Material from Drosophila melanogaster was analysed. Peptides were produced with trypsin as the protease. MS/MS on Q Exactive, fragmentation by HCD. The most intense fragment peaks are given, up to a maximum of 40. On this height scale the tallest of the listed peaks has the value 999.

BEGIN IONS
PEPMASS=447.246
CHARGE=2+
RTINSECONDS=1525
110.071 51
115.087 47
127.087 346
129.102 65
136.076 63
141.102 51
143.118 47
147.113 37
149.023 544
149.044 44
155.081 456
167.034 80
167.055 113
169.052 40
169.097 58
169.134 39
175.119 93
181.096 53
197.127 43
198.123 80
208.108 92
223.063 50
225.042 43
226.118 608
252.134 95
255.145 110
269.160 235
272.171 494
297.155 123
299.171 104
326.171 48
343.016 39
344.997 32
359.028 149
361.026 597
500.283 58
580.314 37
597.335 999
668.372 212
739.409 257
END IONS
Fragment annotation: y5 = 597.34, b3 = 226.12, y2 = 272.17, b2 = 155.08, a2 = 127.09, y7 = 739.41, a4 = 269.16, y6 = 668.37, b4 = 297.16, y2-NH3 = 255.15, y5^2+ = 299.17, y1 = 175.12, b3-H2O = 208.11, a3 = 198.12, int. PA = 169.10, y4 = 500.28, int. PA-CO = 141.10, int. PVE = 326.17, int. PV = 197.13, int. PV-CO = 169.13
Call: GPAAPVEPR, probability 99%
Molecular formula: C39H64N12O12 | Calculated monoisotopic mass: 892.4767 Da | Share of listed intensity explained: 67% | Bonds covered: 6 of 8 | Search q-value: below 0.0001 | From protein: Zinc finger protein pita (pita, Q95RQ8) | Observed mass: 892.477 Da | Residues whose order the peaks leave open: G1-P2, V6-E7